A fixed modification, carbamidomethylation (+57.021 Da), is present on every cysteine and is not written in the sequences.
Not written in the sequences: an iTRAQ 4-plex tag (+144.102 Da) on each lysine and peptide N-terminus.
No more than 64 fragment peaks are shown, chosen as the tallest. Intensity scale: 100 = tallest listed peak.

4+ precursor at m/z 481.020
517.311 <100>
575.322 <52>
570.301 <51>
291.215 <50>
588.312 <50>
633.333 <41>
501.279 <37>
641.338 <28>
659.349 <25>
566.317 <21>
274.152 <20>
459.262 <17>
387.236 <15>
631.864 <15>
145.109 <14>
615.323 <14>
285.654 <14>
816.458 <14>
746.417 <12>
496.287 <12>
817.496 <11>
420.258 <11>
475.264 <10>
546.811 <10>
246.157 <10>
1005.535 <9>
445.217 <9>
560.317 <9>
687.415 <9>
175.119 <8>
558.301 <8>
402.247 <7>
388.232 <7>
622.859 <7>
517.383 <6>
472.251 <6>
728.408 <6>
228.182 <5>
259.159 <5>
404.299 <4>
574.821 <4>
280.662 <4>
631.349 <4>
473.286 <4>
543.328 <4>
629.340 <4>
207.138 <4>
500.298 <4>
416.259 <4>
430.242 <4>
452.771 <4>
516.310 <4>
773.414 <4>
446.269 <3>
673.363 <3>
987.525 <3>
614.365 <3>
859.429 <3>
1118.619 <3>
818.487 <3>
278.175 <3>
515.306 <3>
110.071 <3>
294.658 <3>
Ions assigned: 291.215 = y1 +K | 420.258 = y2 +E | 517.311 = y3 +P | 259.159 = y3^2+ | 452.771 = y5^2+ +KD | 496.287 = y6^2+ +S | 546.811 = y7^2+ +T | 575.322 = y8^2+ +G | 631.864 = y9^2+ +I | 274.152 = b1 +E | 387.236 = b2 +L | 501.279 = b3 +N | 588.312 = b4 +S | 659.349 = b5 +A | 402.247 = y2-H2O | 566.317 = y8-H2O^2+ | 622.859 = y9-H2O^2+ | 570.301 = b4-H2O | 641.338 = b5-H2O | 246.157 = a1 | 473.286 = a3 | 560.317 = a4 | 631.349 = a5 | 388.232 = int(KD) | 475.264 = int(SKD) | 145.109 = cleaved tag
Leading candidate: ELNSAIGTSKDPEK - 0.99
Theoretical neutral mass: 1920.0529 Da
Share of listed intensity explained: 68%
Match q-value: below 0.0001
Organism: Mus musculus
Observed mass: 1920.051 Da

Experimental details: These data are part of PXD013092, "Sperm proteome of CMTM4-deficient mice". The sample derives from Mus musculus. Sample details: material: sperm; itraq mix: Cmtm4 knockout and wild type. Proteins were cut into peptides with trypsin. Instrument = Q Exactive.